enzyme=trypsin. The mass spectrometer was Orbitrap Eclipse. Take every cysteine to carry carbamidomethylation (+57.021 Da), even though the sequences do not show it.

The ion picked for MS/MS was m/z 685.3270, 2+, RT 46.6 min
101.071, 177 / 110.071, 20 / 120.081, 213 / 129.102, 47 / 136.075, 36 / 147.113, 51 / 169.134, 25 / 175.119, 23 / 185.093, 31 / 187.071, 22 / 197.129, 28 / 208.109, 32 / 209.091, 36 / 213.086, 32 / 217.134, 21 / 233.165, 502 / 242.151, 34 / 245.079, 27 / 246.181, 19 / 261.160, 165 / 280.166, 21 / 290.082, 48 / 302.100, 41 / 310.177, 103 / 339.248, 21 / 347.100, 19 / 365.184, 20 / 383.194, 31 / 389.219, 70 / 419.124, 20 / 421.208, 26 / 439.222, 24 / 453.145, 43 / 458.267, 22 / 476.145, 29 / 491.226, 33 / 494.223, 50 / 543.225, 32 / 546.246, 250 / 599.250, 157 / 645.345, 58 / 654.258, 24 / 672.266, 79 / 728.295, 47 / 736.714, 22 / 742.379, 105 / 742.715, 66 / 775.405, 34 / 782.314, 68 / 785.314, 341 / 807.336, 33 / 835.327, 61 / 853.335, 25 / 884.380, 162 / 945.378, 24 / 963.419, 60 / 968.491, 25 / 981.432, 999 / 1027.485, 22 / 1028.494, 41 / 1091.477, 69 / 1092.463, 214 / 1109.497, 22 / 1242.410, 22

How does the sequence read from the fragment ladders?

Taking the precursor at m/z 685.3270 with its charge of 2+, we get a neutral mass of 1368.639 Da.

Reading the y ions from the C-terminus, with water plus a proton (19.018) as the start:
y1 147.113: +128.095 = K
y2 310.177: +163.064 = Y
y3 439.222: +129.045 = E
y4 599.250: +160.028 = C(+57.02)
y5 728.295: +129.045 = E
y6 785.314: +57.019 = G
y7 884.380: +99.066 = V
y8 981.432: +97.052 = P
y9 1109.497: +128.065 = Q
Last y ion to MH+: 260.15 = perhaps F + L/I (order unknown)

b-ion series, N-terminus onward, starting at 1.007 (a proton):
b2 261.160: +260.153 = perhaps F + L/I (order unknown)
b3 389.219: +128.059 = Q

Putting the steps together: <260.153>QPVGECEYK. This is not a full sequence.

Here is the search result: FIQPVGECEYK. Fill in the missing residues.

260.153: FI, 260.152 by calculation
Total: 1368.638 Da calculated, 1368.639 Da from the precursor.

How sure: 99%
Marked peaks: 101.07 is Imm-Q, 120.08 is Imm-F, 129.10 is y1-H2O, 136.08 is Imm-Y, 147.11 is y1, 169.13 is internal PV-CO, 187.07 is internal GE, 197.13 is internal PV, 233.17 is a2, 242.15 is internal IQ, 261.16 is b2, 290.08 is internal EC, 310.18 is y2, 347.10 is internal GEC, 383.19 is internal PVGE, 389.22 is b3, 419.12 is internal ECE, 421.21 is y3-H2O, 439.22 is y3, 453.15 is internal CEY, 476.15 is internal GECE, 491.23 is y8++, 543.23 is internal PVGEC, 546.25 is y9-H2O++, 599.25 is y4, 672.27 is internal PVGECE, 728.30 is y5, 785.31 is y6, 884.38 is y7, 963.42 is y8-H2O, 981.43 is y8, 1091.48 is y9-H2O, 1092.46 is y9-NH3, 1109.50 is y9